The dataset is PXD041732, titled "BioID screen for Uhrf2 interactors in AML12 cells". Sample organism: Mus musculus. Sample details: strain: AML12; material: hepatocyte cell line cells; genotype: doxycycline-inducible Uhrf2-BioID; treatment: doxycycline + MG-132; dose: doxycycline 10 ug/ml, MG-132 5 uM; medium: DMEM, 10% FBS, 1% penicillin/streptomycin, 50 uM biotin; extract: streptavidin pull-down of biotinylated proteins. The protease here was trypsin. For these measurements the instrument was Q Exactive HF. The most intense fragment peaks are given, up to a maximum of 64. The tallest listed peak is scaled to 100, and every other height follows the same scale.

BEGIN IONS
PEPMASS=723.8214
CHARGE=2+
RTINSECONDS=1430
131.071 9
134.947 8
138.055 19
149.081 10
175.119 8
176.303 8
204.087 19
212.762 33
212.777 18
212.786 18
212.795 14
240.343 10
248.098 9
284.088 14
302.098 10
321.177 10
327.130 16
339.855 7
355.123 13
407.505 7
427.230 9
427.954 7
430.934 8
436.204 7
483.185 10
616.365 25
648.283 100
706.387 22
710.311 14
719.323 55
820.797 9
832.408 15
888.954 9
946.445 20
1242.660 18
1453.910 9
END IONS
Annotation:
321.177	y(3)
436.204	y(4)
648.283	y(6)
719.323	y(7)
832.408	y(8)
946.445	y(9)
302.098	b(3)
284.088	b(3)-18
355.123	b(4)-18
483.185	b(5)-18
710.311	b(7)-18
427.230	int. AQNL
Interpretation: EGDAQNLAPDDSSK - 99%
Formula: C57H91N17O27
Theoretical neutral mass: 1445.6270 Da
Error: +0.8 ppm
Cleavages seen: 7 of 13
Taxon: Mus musculus
Measured neutral mass: 1445.628 Da